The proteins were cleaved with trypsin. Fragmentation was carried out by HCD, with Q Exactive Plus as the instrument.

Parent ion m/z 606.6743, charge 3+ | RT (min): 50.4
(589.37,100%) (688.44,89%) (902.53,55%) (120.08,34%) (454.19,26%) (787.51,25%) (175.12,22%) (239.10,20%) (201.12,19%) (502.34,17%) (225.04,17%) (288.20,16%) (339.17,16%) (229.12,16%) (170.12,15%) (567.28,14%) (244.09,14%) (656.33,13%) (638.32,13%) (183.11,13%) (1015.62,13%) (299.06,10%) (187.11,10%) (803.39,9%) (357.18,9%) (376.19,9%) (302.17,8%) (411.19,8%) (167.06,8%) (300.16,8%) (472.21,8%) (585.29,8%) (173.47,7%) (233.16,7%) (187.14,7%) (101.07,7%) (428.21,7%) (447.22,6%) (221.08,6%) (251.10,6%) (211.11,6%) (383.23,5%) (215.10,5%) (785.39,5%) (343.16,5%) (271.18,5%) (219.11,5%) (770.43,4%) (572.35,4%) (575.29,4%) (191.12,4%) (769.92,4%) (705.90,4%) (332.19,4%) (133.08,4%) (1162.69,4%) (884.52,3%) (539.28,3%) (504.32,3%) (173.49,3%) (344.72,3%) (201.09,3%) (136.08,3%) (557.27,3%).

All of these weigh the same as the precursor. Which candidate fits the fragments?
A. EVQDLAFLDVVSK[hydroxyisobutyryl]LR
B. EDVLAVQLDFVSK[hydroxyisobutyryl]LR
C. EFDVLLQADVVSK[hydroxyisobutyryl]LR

A, EVQDLAFLDVVSK[hydroxyisobutyryl]LR. b and y ions that find a matching peak: 16 for A, 6 for B and 8 for C.

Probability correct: 0.90
Marked peaks: y_1 175.12, y_2 288.20, y_3 502.34, y_4 589.37, y_5 688.44, y_5²⁺ 344.72, y_6 787.51, y_7 902.53, y_8 1015.62, y_9 1162.69, b_2 229.12, b_3 357.18, b_4 472.21, b_5 585.29, b_6 656.33, b_7 803.39, y_2-NH3 271.18, y_4-NH3 572.35, y_7-H2O 884.52, b_2-H2O 211.11, b_3-H2O 339.17, b_4-H2O 454.19, b_5-H2O 567.28, b_6-H2O 638.32, b_7-H2O 785.39, a_2 201.12, VS internal 187.11, AF-CO internal 191.12, DV internal 215.10, AF internal 219.11, QD internal 244.09, DLA internal 300.16, SK[hydroxyisobutyryl] internal 302.17, VQD internal 343.16, FLD internal 376.19, QDLA internal 428.21, DLAF internal 447.22, immonium Q 101.07, immonium F 120.08